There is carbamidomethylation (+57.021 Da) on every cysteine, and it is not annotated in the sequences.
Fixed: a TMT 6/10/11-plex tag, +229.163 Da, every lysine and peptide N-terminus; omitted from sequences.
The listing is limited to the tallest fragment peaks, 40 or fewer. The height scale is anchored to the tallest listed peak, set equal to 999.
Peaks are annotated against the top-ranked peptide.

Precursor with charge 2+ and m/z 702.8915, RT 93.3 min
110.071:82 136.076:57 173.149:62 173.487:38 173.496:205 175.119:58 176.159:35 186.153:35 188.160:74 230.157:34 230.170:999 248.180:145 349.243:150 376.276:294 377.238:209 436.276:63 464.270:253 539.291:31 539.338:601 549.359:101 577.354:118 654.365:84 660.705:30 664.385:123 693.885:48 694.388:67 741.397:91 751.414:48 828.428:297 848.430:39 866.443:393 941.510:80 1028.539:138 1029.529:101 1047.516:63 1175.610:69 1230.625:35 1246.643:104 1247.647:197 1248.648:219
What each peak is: 136.076 = Y immonium, 230.170 = tag ion, 349.243 = a1, 376.276 = y1, 377.238 = b1, 436.276 = a2, 464.270 = b2, 539.338 = y2, 549.359 = a3, 577.354 = b3, 654.365 = y3, 664.385 = b4, 693.885 = parent-H2O²⁺, 694.388 = parent-H2O²⁺ iso1, 741.397 = y4, 751.414 = b5, 828.428 = y5, 848.430 = b6-H2O, 866.443 = b6, 941.510 = y6, 1028.539 = y7
Putative peptide: FSISSDYK
Reliability: 99%
Theoretical neutral mass: 1403.7702 Da
Mass error: -1.3 ppm
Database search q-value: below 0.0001
Precursor neutral mass: 1403.768 Da

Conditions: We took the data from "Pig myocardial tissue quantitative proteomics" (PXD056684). The sample was obtained from Sus scrofa domesticus. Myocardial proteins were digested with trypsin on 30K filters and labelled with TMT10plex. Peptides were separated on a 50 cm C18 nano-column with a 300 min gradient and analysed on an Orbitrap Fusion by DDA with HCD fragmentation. Digestion of the proteins employed trypsin. Tandem mass spectra were obtained on Orbitrap Fusion by means of HCD fragmentation.